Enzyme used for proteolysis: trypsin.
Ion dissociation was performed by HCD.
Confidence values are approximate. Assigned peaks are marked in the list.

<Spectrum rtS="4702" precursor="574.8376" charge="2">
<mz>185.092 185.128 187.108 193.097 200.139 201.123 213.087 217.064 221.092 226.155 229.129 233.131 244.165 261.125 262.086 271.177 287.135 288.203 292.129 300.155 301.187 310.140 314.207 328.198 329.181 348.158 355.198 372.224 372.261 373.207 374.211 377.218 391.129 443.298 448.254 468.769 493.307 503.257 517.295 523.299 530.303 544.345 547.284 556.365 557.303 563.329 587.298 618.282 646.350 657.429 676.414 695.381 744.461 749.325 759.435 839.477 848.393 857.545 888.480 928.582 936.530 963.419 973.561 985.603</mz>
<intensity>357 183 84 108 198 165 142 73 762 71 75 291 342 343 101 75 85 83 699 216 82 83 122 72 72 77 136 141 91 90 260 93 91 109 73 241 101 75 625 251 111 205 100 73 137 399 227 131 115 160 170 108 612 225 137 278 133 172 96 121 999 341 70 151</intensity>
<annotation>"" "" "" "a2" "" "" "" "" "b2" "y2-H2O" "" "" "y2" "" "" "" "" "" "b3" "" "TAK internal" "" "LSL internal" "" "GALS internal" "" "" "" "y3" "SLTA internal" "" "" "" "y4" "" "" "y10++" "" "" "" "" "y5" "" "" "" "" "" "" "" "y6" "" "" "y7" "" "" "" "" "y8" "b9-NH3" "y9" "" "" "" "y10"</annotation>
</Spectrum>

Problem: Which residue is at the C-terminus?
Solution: K = lysine.

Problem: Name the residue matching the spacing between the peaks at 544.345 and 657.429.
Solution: The interval measures 113.084 and matches leucine or isoleucine (L/I), residue mass 113.084.

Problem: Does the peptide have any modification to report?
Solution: None to report.

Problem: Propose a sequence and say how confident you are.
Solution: YGALSLTAKPK (99%)

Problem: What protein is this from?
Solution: Acetylornithine aminotransferase (argD, P59316), residues 144 to 154.

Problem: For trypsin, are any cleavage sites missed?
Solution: No, none.

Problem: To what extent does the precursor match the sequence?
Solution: Expected m/z 574.8373; deviation +0.5 ppm.

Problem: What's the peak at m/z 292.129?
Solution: It is b3 at m/z 292.129: the first 3 residues (YGA), charge 1+.